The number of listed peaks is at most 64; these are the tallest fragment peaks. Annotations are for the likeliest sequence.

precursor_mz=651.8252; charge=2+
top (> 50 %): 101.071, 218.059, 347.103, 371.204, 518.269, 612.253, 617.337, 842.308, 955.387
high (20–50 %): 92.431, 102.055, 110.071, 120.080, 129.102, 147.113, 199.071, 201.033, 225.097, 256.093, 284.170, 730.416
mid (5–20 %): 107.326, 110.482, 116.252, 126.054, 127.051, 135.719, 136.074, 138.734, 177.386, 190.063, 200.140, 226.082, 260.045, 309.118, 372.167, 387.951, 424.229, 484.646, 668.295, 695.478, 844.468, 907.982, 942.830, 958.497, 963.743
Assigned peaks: 147.113 y1 +K, 284.170 y2 +H, 371.204 y3 +S, 518.269 y4 +F, 617.337 y5 +V, 730.416 y6 +L, 844.468 y7 +N, 958.497 y8 +N, 129.102 y1-18, 199.071 b2-18, 668.295 b6-18, 102.055 a1, 372.167 internal-FSH, 101.071 imm(Q), 110.071 imm(H), 120.080 imm(F)
Possible identities:
1) ESQNNLVFSHK (firm, 99%)
PTMs: none | Mass error: -0.4 ppm | Explained intensity: 45% | Backbone bonds with an ion: 8 of 10 | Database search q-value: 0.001 | Order not fixed by the main ion series: E1-Q3

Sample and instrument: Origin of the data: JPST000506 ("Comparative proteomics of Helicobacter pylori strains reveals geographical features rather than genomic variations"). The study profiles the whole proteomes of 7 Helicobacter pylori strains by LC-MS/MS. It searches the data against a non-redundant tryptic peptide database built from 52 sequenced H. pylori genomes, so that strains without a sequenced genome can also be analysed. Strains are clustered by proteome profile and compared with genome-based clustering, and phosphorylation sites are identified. The sample: organism: Helicobacter pylori. enzyme=trypsin.